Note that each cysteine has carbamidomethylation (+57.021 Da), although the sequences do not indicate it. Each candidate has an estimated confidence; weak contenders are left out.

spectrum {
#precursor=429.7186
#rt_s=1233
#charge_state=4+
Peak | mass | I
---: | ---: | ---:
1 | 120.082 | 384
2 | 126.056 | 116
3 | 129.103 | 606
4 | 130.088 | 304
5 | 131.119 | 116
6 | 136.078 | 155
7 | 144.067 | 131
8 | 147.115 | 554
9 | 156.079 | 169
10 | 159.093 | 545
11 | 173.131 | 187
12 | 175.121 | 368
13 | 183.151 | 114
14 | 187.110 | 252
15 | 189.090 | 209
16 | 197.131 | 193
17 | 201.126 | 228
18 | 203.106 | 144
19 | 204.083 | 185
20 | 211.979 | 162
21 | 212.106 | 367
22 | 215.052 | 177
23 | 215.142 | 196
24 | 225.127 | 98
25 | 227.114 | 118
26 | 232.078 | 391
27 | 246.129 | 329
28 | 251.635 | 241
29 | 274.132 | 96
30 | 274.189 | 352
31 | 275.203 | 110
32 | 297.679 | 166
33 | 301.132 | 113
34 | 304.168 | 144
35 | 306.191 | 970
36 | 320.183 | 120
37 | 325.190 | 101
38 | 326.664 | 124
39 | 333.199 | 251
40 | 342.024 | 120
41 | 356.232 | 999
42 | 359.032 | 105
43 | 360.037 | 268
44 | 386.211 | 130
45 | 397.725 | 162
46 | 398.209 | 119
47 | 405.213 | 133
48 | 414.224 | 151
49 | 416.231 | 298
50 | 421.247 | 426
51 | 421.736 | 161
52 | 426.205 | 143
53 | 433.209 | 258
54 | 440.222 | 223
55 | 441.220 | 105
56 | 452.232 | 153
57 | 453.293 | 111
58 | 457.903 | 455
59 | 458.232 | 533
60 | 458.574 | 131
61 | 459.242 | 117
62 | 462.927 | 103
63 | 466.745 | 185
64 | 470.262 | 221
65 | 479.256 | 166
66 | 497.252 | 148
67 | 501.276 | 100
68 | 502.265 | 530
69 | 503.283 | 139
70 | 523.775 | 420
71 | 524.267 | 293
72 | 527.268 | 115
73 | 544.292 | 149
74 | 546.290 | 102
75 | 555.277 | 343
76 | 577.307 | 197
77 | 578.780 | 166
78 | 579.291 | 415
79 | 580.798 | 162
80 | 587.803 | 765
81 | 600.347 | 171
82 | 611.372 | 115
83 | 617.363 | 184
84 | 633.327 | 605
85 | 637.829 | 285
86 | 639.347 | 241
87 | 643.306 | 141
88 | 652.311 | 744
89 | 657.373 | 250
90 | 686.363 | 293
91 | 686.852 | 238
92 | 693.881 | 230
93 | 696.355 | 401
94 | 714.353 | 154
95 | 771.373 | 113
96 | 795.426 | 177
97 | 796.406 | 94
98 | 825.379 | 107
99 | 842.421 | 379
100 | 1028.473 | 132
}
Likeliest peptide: ACLPNLDHVGHPTER
Confidence: 0.99
Formula: C72H114N24O23S
Share of listed intensity explained: 25%
Bond coverage: 12 of 14
Protein: NADH-cytochrome b5 reductase 3 (CYB5R3, P00387)
Position in protein: 283-297
Organism: Homo sapiens
Neutral mass: 1714.845 Da
Cleavage: one end was not made by the enzyme
Order not fixed by the main ion series: A1-C2, G10-H11
Assigned peaks:
mz,ion
175.121,y(1)
304.168,y(2)
405.213,y(3)
203.106,y(3)++
502.265,y(4)
251.635,y(4)++
696.355,y(6)
795.426,y(7)
398.209,y(7)++
466.745,y(8)++
524.267,y(9)++
580.798,y(10)++
637.829,y(11)++
686.363,y(12)++
457.903,y(12)+++
232.078,b(2)
771.373,b(14)++
458.232,y(8)-NH3++
652.311,b(6)-NH3
204.083,a(2)
325.190,int(LPN)
440.222,int(PNLD)

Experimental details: Organism of origin: Homo sapiens. Sample details: strain: HK-2; material: cells. The digesting enzyme was trypsin. Acquired on Q Exactive with HCD.